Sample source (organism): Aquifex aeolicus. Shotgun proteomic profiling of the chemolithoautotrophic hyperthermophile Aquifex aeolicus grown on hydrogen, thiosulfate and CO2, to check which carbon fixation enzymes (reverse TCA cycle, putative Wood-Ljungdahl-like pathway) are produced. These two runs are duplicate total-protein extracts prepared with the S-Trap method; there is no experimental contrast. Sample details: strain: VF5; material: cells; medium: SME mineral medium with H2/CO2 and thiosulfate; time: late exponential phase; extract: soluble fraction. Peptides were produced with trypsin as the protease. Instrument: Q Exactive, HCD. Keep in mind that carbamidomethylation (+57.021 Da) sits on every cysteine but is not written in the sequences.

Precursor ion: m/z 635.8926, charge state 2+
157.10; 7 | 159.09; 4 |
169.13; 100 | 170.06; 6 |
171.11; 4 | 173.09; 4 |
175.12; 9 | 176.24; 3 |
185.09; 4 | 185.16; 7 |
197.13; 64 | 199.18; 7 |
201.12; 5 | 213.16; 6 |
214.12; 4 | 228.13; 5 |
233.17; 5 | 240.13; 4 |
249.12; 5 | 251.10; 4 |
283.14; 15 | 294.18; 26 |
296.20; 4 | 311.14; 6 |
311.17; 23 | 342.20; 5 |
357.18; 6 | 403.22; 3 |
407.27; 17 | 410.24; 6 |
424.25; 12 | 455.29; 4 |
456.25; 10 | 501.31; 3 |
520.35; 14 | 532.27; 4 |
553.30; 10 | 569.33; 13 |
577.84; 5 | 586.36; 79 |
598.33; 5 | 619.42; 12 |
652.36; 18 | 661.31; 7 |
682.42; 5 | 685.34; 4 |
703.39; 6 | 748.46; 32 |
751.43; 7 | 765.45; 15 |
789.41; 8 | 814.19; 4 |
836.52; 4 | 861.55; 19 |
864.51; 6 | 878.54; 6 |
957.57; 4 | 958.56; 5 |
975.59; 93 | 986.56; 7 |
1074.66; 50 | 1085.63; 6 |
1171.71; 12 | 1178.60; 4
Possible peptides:
1. VPVNLEVLLFK | 0.99
Formula: C62H103N13O15; Calculated mass: 1269.7697 Da; Error: +0.8 ppm; Intensity explained: 77%; From protein: Flagellar motor switch protein FliM (aq_1238, O67283); Taxon: Aquifex aeolicus; Order not fixed by the main ion series: F10-K11
Peaks accounted for:
mz,ion
294.18,y2
407.27,y3
520.35,y4
619.42,y5
748.46,y6
861.55,y7
975.59,y8
1074.66,y9
1171.71,y10
586.36,y10^2
197.13,b2
296.20,b3
410.24,b4
652.36,b6
751.43,b7
864.51,b8
957.57,y8-18
958.56,y8-17
577.84,y10-17^2
169.13,a2
836.52,a8
185.16,internal-VL-28
213.16,internal-VL
214.12,internal-VN
228.13,internal-NL
311.17,internal-PVN
342.20,internal-LEV
357.18,internal-NLE
424.25,internal-PVNL
456.25,internal-VNLE
553.30,internal-PVNLE